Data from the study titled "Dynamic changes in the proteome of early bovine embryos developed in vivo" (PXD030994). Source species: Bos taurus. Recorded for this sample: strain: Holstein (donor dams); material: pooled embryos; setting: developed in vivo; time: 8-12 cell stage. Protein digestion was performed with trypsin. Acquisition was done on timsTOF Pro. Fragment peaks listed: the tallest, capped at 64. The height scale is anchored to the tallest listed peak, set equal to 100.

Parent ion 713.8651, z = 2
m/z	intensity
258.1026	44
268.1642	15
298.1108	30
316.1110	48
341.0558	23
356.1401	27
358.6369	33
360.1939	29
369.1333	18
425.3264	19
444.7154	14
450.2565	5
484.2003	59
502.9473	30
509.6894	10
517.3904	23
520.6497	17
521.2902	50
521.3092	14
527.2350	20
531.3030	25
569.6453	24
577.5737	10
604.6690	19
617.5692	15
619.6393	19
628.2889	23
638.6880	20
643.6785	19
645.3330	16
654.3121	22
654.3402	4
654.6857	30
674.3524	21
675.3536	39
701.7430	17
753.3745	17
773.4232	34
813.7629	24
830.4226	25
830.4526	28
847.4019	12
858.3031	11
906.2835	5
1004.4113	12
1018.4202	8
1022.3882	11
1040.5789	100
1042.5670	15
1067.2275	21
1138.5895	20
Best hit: AGEEPLGVGSVAAGGR
P(correct): 90%
Modifications: none | Formula: C59H99N19O22 | Monoisotopic mass: 1425.7212 Da | Precursor error: -3.9 ppm | Cleavages seen: 7 of 15 | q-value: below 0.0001
Matched peaks: 1040.5789 (y12); 484.2003 (b5); 316.1110 (internal-GEE); 773.4232 (y9); 360.1939 (y4); 830.4526 (y10); 654.3121 (b7); 674.3524 (y8); 1138.5895 (b13); 369.1333 (b4-H2O); 753.3745 (b8); 268.1642 (internal-PLG)